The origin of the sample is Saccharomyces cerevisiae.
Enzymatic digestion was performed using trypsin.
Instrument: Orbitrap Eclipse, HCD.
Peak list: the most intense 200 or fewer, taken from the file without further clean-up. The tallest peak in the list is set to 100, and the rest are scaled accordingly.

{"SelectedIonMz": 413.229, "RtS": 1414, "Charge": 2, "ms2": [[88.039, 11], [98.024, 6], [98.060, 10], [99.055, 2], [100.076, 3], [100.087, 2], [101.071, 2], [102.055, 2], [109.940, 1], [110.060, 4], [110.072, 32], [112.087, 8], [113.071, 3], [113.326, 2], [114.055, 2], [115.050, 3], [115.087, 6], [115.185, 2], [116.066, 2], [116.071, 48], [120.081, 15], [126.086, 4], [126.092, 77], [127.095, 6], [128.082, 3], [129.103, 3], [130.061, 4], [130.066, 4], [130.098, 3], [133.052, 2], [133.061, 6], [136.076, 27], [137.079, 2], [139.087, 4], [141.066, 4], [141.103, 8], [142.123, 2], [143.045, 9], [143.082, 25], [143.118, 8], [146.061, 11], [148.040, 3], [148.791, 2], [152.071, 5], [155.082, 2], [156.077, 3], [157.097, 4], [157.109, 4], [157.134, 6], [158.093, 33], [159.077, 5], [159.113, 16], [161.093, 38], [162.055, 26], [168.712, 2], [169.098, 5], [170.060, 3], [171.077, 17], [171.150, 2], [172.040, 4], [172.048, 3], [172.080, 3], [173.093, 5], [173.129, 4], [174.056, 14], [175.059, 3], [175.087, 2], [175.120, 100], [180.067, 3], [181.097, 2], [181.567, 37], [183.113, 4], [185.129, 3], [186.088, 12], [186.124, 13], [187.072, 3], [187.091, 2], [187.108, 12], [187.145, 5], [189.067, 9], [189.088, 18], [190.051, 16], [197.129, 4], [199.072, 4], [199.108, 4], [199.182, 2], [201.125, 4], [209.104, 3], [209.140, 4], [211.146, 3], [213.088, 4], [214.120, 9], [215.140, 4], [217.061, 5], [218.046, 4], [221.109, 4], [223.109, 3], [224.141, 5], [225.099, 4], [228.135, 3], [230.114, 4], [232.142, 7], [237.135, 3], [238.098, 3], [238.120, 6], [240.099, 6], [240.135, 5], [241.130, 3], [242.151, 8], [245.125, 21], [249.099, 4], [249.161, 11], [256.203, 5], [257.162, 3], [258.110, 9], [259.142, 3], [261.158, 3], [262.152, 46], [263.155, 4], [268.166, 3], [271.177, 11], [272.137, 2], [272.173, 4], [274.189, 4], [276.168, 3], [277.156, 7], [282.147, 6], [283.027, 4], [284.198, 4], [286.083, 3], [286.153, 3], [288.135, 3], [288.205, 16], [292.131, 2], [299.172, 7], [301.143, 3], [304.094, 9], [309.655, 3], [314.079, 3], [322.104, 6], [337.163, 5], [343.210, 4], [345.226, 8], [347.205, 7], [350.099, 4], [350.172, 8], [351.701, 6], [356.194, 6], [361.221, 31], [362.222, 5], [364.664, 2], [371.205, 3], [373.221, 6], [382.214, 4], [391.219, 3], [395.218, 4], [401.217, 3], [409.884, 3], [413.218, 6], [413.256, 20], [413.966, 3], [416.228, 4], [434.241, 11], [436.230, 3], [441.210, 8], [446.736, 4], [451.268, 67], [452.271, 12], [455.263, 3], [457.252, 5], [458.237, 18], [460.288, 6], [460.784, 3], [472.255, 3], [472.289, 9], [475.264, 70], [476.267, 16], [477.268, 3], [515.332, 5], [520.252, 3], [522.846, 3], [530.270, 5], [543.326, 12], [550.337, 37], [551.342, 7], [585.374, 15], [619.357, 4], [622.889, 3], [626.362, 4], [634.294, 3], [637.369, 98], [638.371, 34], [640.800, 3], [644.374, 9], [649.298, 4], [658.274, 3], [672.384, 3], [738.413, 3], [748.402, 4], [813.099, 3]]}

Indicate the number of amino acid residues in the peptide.
7 amino acid residues.

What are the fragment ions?
175.120 → y1 +R
288.205 → y2 +L
451.268 → y3 +Y
550.337 → y4 +V
637.369 → y5 +S
738.413 → y6 +T
189.088 → b2 +ST
157.109 → y1-H2O
158.093 → y1-NH3
271.177 → y2-NH3
434.241 → y3-NH3
619.357 → y5-H2O
171.077 → b2-H2O
258.110 → b3-H2O
161.093 → a2
350.172 → int(SVY)
112.087 → imm R-NH3
136.076 → imm Y
137.079 → imm Y iso1
452.271 → y3 iso1
551.342 → y4 iso1
638.371 → y5 iso1

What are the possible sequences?
STSVYLR
Match confidence: high
Runners-up: -

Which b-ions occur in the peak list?
b2.

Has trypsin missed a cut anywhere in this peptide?
Missed cleavages: none.

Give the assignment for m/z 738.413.
The peak at m/z 738.413 is the ion y6, which here means the last 6 residues (TSVYLR), charge 1+.